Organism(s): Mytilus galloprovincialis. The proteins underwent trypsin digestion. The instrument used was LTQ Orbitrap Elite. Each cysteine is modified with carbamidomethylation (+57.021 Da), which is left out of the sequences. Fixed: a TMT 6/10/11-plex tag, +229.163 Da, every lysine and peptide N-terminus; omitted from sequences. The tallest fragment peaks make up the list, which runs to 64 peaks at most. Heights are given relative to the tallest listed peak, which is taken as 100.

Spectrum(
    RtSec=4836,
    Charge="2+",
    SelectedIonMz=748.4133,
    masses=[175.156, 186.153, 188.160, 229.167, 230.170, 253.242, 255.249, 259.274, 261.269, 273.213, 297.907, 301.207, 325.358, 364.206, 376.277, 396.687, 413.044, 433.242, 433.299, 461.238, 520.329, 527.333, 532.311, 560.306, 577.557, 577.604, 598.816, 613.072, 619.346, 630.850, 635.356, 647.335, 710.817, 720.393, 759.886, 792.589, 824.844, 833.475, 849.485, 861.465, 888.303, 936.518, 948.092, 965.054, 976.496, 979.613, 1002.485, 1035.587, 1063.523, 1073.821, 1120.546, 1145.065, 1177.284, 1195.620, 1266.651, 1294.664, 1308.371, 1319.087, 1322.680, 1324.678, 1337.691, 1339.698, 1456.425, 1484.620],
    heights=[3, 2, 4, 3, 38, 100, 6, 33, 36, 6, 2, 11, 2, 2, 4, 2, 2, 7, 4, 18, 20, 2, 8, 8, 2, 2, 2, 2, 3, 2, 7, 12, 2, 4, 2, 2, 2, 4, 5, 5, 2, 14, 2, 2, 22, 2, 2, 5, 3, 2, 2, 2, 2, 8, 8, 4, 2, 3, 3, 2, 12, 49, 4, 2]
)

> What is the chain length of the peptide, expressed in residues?
Peptide length = 10 residues.

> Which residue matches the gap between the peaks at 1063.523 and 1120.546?
With a residue mass of 57.021, glycine (G) matches the gap of 57.023.

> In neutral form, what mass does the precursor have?
Taking the proton mass 1.00728 off the m/z and then multiplying by 2 gives 1494.812 Da.

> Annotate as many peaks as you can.
376.277 -> y1, 433.299 -> y2, 520.329 -> y3, 635.356 -> y4, 849.485 -> y6, 936.518 -> y7, 1035.587 -> y8, 1195.620 -> y9, 301.207 -> b1, 461.238 -> b2, 560.306 -> b3, 647.335 -> b4, 861.465 -> b6, 976.496 -> b7, 1063.523 -> b8, 1120.546 -> b9, 273.213 -> a1, 433.242 -> a2, 532.311 -> a3, 619.346 -> a4, 833.475 -> a6, 230.170 -> tag ion

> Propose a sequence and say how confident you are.
ACVSTIDSGK, confident

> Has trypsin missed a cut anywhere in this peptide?
None present.

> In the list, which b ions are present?
b1, b2, b3, b4, b6, b7, b8 and b9.

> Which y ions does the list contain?
y1, y2, y3, y4, y6, y7, y8 and y9.

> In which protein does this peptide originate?
Isocitrate dehydrogenase [NADP] (I1VYX6), residues 399 to 408; it is shared, with other genes numbering 2.